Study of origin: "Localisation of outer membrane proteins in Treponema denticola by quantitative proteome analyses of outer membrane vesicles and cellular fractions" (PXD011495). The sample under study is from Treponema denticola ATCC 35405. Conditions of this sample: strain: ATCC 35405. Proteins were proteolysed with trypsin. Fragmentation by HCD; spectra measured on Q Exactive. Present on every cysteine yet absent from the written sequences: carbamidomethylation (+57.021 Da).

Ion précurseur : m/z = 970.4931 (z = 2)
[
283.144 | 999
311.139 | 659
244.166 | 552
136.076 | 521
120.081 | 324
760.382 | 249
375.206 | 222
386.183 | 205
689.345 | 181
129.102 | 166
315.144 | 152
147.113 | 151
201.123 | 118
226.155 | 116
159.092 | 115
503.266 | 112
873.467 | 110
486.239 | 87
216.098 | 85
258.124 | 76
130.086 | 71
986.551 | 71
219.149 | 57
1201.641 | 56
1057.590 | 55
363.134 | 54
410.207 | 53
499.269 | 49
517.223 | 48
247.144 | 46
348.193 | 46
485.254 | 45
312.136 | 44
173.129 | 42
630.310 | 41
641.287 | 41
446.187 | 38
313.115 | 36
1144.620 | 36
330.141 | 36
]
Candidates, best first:
#1 YFVTNNGSALIAWQMPK | very high
Mods: none | Theoretical neutral mass: 1938.9662 Da | Error: +2.8 ppm | Explained intensity: 96% | Bonds covered: 13 of 16 | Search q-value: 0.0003 | Protein's organism: Treponema denticola
Assignments:
- 120.081: immonium F
- 129.102: y1-H2O
- 130.086: y1-NH3
- 136.076: immonium Y
- 147.113: y1
- 159.092: immonium W
- 173.129: int VT-CO
- 201.123: int VT
- 216.098: int TN
- 219.149: int FV-CO
- 226.155: y2-H2O
- 244.166: y2
- 247.144: int FV
- 258.124: int AW
- 283.144: a2
- 311.139: b2
- 315.144: int WQ
- 330.141: int TNN
- 348.193: int FVT
- 375.206: y3
- 386.183: int AWQ
- 410.207: b3
- 446.187: int WQM
- 485.254: y4-H2O
- 486.239: y4-NH3
- 499.269: int IAWQ
- 503.266: y4
- 517.223: int AWQM
- 689.345: y5
- 760.382: y6
- 873.467: y7
- 986.551: y8
- 1057.590: y9
- 1144.620: y10
- 1201.641: y11